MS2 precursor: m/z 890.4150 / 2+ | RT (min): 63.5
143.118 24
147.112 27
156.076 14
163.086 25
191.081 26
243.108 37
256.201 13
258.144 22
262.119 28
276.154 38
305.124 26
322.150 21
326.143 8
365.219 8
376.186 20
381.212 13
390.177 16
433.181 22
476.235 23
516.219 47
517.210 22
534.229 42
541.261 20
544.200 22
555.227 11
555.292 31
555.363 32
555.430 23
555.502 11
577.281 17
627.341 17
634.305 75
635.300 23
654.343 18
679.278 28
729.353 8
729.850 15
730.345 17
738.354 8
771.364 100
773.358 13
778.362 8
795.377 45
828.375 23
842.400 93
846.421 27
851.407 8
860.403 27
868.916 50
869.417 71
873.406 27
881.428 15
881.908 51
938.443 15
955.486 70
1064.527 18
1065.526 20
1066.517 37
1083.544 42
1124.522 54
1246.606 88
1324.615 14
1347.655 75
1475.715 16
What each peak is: y1 +K 147.112, y2 +E 276.154, y4 +AE 476.235, y5 +T 577.281, y6 +G 634.305, y7 +H 771.364, y8 +A 842.400, y9 +L 955.486, y10 +Q 1083.544, y11 +Y 1246.606, y12 +T 1347.655, y13 +Q 1475.715, y13 2+ 738.354, y14 2+ +N 795.377, b1 +(+43.01)-F 191.081, b2 +N 305.124, b3 +Q 433.181, b4 +T 534.229, b7 +YQL 938.443, y2-H2O 258.144, y10-H2O 1065.526, y10-NH3 1066.517, y13-H2O 2+ 729.353, y13-NH3 2+ 729.850, b4-H2O 516.219, b4-NH3 517.210, b5-H2O 679.278, a1 163.086, precursor-NH3 2+ 881.908, int NQ 243.108
Call: (+43.01)-FNQTYQLAHGTAEEK (confidence 99%)
Calculated mass: 1778.8224 Da | Error: -3.9 ppm | Intensity explained: 61% | Backbone bonds with an ion: 13 of 14 | Protein's organism: Homo sapiens | Neutral mass: 1778.815 Da

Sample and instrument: Organism(s): Homo sapiens. Sample details: strain: NB4; material: cells; medium: RPMI-1640; method: label-free nanoLC-MS/MS, Q Exactive, Top10 HCD. Proteins were cut into peptides with trypsin. Fragmentation: HCD.